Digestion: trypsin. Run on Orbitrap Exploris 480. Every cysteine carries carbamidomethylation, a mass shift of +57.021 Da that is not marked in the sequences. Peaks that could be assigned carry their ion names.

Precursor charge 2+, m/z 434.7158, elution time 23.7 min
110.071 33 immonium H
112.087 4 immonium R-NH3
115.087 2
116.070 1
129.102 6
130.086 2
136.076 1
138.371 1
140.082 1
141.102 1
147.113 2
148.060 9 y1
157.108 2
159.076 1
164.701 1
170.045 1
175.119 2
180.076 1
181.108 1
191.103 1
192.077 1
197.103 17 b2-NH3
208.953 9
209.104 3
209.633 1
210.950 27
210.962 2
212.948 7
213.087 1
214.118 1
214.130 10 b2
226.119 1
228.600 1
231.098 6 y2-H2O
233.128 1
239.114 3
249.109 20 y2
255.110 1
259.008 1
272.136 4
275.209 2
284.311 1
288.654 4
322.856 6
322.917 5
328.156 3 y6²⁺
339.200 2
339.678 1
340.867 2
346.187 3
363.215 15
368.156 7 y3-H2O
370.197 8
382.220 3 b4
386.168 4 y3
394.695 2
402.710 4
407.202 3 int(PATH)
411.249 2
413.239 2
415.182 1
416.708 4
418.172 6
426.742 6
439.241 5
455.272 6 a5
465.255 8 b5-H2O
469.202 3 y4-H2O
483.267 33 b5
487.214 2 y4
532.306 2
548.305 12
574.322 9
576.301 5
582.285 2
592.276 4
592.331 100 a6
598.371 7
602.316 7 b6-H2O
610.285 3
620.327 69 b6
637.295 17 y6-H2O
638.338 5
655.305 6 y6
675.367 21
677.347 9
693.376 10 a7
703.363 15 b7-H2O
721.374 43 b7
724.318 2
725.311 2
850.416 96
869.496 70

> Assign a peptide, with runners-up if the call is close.
GRPATHTE, probability 0.98

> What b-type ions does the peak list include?
b2, b4, b5, b6 and b7.

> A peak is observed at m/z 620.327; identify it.
Peak at m/z 620.327, assigned b6: the first 6 residues (GRPATH), charge 1+.